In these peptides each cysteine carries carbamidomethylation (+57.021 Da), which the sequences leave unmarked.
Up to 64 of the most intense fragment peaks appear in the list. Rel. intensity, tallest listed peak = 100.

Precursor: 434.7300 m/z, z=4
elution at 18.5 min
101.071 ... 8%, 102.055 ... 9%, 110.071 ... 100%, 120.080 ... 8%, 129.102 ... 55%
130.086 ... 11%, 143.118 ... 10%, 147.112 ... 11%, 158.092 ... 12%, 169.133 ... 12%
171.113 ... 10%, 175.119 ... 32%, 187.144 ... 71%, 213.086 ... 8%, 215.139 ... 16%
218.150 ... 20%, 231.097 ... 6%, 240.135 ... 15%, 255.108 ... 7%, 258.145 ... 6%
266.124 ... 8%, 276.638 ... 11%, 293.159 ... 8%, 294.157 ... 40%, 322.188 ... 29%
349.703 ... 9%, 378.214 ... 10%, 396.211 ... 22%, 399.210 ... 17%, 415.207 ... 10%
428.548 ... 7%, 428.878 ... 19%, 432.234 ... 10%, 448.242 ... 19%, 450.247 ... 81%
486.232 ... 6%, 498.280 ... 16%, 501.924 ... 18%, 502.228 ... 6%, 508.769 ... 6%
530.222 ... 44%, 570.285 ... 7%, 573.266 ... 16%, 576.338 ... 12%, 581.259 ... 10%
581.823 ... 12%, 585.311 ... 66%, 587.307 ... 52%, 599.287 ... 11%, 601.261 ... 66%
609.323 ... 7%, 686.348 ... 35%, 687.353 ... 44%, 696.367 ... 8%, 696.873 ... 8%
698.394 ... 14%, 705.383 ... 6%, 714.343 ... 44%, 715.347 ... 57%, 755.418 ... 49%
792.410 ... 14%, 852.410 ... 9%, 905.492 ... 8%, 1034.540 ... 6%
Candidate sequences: {"TIETEKELSEKTEAK": 0.99}
Elemental formula: C73H126N18O30
Calculated mass: 1734.8887 Da
Mass error: +1.2 ppm
Matched intensity: 23%
Bonds covered: 11 of 14
Protein match: ATP synthase subunit alpha (TGRH88_034710, A0A7J6K5K9)
Neutral mass: 1734.891 Da
Ion assignments: {"a2": 187.144, "y1-H2O": 129.102, "b12-H2O++": 686.348, "y2": 218.150, "y4": 448.242, "b2": 215.139, "y7": 792.410, "y5": 576.338, "y10++": 581.823, "y1": 147.112, "y1-NH3": 130.086, "imm. E": 102.055, "y8": 905.492, "y12++": 696.873, "y6": 705.383, "y9-H2O++": 508.769, "y9": 1034.540}
Likely also present: LGLSVSHR (2+), giving b2 171.113, y1 175.119, y3 399.210, y4 498.280, y5 585.311, y6 698.394, y7 755.418

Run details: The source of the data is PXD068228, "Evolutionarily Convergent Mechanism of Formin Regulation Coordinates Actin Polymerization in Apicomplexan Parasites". Material from Toxoplasma gondii ME49 was analysed. Recorded for this sample: strain: ME49; extract: in-gel tryptic digest. Proteolysis was carried out with trypsin. Analysis was carried out on Orbitrap Eclipse.